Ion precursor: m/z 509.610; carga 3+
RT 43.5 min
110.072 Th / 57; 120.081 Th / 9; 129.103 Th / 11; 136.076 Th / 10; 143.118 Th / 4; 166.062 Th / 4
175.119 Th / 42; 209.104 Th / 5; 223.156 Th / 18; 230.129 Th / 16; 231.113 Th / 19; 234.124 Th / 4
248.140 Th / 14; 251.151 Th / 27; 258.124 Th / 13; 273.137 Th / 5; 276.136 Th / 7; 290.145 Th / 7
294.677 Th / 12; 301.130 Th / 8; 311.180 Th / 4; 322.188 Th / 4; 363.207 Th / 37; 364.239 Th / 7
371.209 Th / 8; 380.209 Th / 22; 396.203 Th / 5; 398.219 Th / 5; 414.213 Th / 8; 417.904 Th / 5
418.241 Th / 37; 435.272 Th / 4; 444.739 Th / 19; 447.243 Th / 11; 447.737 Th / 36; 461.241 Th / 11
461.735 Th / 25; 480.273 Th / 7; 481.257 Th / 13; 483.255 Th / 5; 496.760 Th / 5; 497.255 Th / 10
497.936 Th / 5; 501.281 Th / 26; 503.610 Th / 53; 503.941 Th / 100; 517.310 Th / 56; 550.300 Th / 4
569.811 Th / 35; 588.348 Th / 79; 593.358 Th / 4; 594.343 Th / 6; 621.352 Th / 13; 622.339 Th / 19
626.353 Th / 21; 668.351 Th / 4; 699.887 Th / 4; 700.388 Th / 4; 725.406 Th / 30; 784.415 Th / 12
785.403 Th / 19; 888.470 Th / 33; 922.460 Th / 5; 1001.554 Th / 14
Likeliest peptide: QFLHIYHAVKDR - 90%
Mods: none
Share of listed intensity explained: 85%
Source protein: Glutamate--cysteine ligase catalytic subunit (GCLC, P48506)
Location: 29-40
Organism: Homo sapiens
Residues the ladder does not order: none
Explained peaks:
imm(H)	110.072
imm(F)	120.081
imm(Y)	136.076
y(1)	175.119
internal-HA	209.104
internal-LH-CO	223.156
a(2)	248.140
internal-LH	251.151
b(2)-H2O	258.124
internal-YH-CO	273.137
b(2)	276.136
y(2)	290.145
y(5)(2+)	294.677
internal-YH	301.130
b(5)-H2O(2+)	311.180
y(6)(2+)	363.207
b(3)-H2O	371.209
y(9)(3+)	380.209
internal-FLH	398.219
internal-HIY	414.213
y(10)(3+)	417.904
y(3)	418.241
y(7)(2+)	444.739
b(7)-H2O(2+)	461.241
b(7)-NH3(2+)	461.735
b(8)-H2O(2+)	496.760
b(8)-NH3(2+)	497.255
y(8)(2+)	501.281
precursor-H2O(3+)	503.610
precursor-NH3(3+)	503.941
y(4)	517.310
y(9)(2+)	569.811
y(5)	588.348
b(5)-H2O	621.352
b(5)-NH3	622.339
y(10)(2+)	626.353
b(11)-NH3(2+)	668.351
y(11)(2+)	699.887
y(11)(2+) M+1	700.388
y(6)	725.406
b(6)-H2O	784.415
b(6)-NH3	785.403
y(7)	888.470
b(7)-NH3	922.460
y(8)	1001.554

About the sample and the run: The sample was obtained from Homo sapiens. Fragmentation type: HCD.